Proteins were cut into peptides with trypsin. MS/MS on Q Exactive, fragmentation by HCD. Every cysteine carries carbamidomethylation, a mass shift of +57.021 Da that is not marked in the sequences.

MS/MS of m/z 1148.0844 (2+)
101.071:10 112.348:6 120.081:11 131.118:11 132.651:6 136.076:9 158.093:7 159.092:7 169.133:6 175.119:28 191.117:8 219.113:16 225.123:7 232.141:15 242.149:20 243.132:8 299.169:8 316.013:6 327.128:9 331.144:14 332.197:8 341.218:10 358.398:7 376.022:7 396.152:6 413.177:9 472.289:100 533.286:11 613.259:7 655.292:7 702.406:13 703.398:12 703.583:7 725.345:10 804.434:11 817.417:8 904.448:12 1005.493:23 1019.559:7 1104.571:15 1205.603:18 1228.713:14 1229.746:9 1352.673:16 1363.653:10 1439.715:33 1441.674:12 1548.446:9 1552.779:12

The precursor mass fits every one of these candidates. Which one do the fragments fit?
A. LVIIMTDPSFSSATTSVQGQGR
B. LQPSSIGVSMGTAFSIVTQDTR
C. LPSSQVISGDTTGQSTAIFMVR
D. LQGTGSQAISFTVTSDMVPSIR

D

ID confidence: 0.99
Annotation: 101.071 immonium Q | 120.081 immonium F | 158.093 y1-NH3 | 175.119 y1 | 225.123 b2-NH3 | 242.149 b2 | 299.169 b3 | 472.289 y4 | 655.292 b7-NH3 | 702.406 y6 | 725.345 b8-H2O | 817.417 y7 | 904.448 y8 | 1005.493 y9 | 1104.571 y10 | 1205.603 y11 | 1352.673 y12 | 1439.715 y13 | 1552.779 y14